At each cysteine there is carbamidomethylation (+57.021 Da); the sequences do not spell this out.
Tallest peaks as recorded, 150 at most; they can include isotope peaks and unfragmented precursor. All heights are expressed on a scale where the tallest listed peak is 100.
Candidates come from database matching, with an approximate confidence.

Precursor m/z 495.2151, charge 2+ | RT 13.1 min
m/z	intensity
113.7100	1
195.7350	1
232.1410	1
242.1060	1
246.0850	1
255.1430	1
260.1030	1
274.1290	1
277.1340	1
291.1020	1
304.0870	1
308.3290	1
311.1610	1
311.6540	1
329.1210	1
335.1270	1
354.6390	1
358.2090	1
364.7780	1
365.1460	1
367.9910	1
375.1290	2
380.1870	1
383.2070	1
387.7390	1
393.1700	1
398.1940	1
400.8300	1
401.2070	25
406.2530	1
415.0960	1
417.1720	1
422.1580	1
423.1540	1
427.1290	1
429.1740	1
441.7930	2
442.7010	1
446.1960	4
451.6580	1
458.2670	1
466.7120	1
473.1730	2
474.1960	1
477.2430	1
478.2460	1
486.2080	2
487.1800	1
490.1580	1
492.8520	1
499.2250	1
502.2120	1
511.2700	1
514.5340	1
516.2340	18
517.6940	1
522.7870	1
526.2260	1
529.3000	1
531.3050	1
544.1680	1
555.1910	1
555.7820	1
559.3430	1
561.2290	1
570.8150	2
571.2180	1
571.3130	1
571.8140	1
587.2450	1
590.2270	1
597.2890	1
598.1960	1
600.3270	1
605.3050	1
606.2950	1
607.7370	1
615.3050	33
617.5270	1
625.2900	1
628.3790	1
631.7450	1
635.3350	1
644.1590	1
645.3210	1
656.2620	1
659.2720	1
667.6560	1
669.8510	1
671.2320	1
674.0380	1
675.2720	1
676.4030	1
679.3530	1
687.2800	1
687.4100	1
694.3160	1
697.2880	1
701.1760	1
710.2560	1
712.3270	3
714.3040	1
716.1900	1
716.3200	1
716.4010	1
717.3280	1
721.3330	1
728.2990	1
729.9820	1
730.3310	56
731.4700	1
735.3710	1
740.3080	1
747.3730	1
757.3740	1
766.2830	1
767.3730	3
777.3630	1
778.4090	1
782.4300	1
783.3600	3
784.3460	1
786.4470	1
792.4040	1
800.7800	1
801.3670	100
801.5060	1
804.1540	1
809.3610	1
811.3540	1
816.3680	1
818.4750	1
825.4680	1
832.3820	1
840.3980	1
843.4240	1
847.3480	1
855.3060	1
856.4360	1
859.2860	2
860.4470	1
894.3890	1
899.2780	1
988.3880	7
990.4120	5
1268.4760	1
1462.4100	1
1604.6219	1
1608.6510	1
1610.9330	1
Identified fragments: y3+ = 401.2070, y4+ = 516.2340, y5+ = 615.3050, y6+ = 730.3310, y7+ = 801.3670, y8++ = 466.7120, b3+ = 260.1030, b4+ = 375.1290, b5+ = 474.1960, y5-H2O+ = 597.2890, y6-H2O+ = 712.3270, y7-H2O+ = 783.3600, y7-NH3+ = 784.3460, b6-H2O+ = 571.2180, prec-H2O++ = 486.2080, internal MADV = 417.1720
Assignment: GMADVDPER, probability 0.99
Molecular formula: C39H64N12O16S; Mass error: -12.9 ppm; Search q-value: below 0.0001; Taxon: Periconia digitata; Precursor neutral mass: 988.416 Da; Residues the ladder does not order: P7-R9

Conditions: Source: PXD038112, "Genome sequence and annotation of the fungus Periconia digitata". Biological source: Periconia digitata. Enzyme: trypsin. The instrument in this experiment was timsTOF Pro.